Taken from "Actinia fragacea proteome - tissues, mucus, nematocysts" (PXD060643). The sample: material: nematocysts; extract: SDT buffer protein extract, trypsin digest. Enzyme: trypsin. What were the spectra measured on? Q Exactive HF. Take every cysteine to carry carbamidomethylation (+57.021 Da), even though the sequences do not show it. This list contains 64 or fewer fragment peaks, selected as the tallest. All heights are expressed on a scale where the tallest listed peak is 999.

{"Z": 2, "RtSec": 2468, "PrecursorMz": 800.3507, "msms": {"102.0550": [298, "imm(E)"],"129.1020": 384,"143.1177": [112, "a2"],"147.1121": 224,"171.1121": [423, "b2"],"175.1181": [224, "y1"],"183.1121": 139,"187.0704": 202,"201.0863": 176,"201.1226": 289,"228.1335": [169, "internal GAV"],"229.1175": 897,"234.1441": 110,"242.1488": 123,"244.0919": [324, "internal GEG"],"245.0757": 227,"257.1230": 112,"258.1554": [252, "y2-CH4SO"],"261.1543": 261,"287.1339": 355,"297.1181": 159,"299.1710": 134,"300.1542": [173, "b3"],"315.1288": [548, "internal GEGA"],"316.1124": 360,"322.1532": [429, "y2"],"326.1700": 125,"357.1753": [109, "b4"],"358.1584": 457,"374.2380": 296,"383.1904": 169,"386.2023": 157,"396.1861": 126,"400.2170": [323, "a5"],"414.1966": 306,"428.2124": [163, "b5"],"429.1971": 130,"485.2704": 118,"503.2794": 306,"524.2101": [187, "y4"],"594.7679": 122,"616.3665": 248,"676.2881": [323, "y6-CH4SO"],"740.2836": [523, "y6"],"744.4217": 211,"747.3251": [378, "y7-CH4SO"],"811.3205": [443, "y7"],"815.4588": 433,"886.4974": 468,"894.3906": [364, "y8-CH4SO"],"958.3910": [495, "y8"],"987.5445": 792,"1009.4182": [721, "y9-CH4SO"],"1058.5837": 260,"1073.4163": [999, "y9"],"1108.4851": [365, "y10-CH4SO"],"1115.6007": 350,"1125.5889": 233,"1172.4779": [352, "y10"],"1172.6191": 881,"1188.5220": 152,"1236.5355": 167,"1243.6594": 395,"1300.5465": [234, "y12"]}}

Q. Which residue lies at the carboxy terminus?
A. It is arginine (R).

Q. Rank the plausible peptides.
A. IGEGAVDFASESDM[+15.9949]R [almost certain]
Likely also present: LDEAGGATAAQLELNK [z=2] - 147.1121 y1, 229.1175 b2, 261.1543 y2, 358.1584 b3, 374.2380 y3, 429.1971 b4, 503.2794 y4, 616.3665 y5, 744.4217 y6, 815.4588 y7, 886.4974 y8, 987.5445 y9, 1058.5837 y10, 1115.6007 y11, 1172.6191 y12, 1243.6594 y13